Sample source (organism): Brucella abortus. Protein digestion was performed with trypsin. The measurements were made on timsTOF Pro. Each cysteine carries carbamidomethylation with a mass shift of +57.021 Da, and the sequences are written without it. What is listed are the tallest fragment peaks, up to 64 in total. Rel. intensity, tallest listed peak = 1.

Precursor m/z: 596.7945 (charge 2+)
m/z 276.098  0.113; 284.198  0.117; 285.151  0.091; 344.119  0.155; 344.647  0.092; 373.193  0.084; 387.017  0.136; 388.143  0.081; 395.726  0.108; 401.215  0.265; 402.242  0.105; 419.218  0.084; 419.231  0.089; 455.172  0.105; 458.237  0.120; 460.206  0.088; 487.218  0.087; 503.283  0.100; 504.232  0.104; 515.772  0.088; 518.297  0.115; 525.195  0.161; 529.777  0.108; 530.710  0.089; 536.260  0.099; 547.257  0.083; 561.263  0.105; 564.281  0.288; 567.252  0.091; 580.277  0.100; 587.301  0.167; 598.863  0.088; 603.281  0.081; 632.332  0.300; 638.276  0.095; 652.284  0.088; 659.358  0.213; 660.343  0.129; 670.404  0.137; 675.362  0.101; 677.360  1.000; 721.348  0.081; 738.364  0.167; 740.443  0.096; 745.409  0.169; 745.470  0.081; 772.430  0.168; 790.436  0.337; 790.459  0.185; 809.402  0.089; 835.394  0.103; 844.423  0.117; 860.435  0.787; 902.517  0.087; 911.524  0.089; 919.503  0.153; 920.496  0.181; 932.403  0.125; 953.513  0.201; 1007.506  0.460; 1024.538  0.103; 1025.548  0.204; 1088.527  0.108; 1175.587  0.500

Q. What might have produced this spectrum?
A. NAFDIEGLGEK, confident, 99%

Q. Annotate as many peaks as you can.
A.
ion	m/z
y5	503.283
y6	632.332
y7	745.409
y8	860.435
y9	1007.506
b5	561.263

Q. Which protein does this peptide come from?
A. DNA ligase (ligA, Q57C89), residues 469 to 479.

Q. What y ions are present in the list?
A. y5, y6, y7, y8 and y9.

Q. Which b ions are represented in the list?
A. b5.

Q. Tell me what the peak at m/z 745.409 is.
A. The annotation at m/z 745.409 is y7, which stands for the last 7 residues (IEGLGEK), charge 1+.